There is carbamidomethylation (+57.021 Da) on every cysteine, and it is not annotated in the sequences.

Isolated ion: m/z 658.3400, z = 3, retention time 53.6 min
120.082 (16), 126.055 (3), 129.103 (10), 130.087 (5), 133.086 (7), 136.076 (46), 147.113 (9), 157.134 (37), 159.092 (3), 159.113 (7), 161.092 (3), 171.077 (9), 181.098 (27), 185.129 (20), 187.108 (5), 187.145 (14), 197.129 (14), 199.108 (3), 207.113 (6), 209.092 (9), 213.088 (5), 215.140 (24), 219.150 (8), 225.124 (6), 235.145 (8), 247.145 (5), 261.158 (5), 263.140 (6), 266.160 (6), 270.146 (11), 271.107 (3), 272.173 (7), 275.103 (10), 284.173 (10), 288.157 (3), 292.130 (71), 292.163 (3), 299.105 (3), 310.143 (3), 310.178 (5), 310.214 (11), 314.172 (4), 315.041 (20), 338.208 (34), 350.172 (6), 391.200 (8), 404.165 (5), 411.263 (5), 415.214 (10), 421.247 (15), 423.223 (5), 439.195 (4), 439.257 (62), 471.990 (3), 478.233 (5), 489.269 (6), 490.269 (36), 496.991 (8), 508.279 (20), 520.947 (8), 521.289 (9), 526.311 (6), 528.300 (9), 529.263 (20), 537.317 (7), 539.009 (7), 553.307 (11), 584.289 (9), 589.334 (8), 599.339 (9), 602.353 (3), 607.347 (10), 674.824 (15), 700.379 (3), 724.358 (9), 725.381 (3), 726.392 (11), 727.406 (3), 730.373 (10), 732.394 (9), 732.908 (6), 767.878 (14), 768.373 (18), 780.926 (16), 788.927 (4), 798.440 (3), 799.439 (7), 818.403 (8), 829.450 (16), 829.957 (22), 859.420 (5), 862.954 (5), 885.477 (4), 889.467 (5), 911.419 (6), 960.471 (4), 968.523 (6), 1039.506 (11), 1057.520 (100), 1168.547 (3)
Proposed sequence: [Gln->pyro-Glu]-QLLTSVYQPTEMALMHK, 90%
PTMs: cyclisation to pyroglutamate on the N-terminus
Precursor mass error: +9.3 ppm
Intensity explained: 67%
From protein: G-protein coupled receptor family C group 5 member C (GPRC5C, Q9NQ84)
Precursor neutral mass: 1971.998 Da
Assigned peaks: y9 (1057.520) | internal YQ (292.130) | b4 (439.257) | Imm-Y (136.076) | internal AL-CO (157.134) | b3 (338.208) | internal PT-H2O (181.098) | internal LT (215.140) | y9²⁺ (529.263) | internal AL (185.129) | b5-H2O (508.279) | y13²⁺ 13C (768.373) | b4-H2O (421.247) | y11²⁺ (674.824) | y13²⁺ (767.878) | internal LT-CO (187.145) | a2 (197.129) | a3 (310.214) | y9-H2O (1039.506) | internal TSV-H2O (270.146) | b6-H2O (607.347) | y2 (284.173) | y6 (730.373) | y1-H2O (129.103) | y3 (415.214) | y1 (147.113) | y12²⁺ (724.358) | y5 (599.339) | y10-H2O²⁺ (584.289) | y4 (528.300) | internal VY-CO (235.145) | internal VYQ (391.200) | y14²⁺ (818.403) | internal SV-CO (159.113) | b2 (225.124) | internal VY (263.140) | b2-H2O (207.113) | y2-H2O (266.160) | internal SVY (350.172) | a4 (411.263) | y1-NH3 (130.087) | internal SV (187.108) | internal SVYQ (478.233) | y7 (859.420) | y8 (960.471) | internal TSV (288.157) | y10-NH3 (1168.547) | internal PT (199.108)

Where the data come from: Sample: Homo sapiens. Tandem mass spectra were obtained by HCD.